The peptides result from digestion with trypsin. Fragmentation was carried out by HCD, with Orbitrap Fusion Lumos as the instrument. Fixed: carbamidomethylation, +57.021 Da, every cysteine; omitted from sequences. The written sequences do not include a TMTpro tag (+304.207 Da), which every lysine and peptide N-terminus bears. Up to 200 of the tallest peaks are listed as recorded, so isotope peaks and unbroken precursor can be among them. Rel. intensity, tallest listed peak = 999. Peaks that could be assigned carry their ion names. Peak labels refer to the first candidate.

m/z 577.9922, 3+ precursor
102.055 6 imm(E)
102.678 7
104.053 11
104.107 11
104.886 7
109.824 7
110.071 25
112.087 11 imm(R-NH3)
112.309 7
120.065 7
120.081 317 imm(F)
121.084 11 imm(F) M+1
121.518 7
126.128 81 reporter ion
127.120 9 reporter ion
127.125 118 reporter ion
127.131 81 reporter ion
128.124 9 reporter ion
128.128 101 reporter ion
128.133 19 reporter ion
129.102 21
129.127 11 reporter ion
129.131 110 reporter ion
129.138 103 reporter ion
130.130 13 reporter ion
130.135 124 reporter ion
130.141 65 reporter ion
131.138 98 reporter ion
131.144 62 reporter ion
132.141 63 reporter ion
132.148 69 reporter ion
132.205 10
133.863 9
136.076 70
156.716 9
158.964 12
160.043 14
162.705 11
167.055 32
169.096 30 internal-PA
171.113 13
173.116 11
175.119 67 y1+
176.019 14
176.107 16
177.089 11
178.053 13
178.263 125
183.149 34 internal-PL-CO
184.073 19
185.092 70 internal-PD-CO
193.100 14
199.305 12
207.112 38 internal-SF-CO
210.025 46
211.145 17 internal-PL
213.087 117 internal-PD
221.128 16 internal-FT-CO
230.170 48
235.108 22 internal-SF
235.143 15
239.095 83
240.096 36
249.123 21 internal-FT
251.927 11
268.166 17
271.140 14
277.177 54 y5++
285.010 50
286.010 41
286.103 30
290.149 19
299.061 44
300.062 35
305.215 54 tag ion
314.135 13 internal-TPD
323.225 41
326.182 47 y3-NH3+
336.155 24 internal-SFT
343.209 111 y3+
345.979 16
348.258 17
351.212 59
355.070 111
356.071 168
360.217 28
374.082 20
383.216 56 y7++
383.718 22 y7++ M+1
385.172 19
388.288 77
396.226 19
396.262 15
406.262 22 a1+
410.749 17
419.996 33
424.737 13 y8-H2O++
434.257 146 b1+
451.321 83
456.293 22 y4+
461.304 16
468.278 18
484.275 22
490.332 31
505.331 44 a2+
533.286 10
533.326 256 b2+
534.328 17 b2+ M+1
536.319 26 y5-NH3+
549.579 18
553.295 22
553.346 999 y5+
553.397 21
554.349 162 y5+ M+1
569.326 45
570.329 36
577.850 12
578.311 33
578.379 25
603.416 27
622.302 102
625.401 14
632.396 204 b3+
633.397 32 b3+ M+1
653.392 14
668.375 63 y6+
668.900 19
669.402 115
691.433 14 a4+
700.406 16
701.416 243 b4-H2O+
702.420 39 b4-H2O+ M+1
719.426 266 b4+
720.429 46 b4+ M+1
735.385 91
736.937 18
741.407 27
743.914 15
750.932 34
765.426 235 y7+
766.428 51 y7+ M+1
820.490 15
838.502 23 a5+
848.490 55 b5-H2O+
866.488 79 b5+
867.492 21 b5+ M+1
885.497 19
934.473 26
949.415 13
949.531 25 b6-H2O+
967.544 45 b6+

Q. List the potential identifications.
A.
1. EVVSFTPDPLPAR: 99%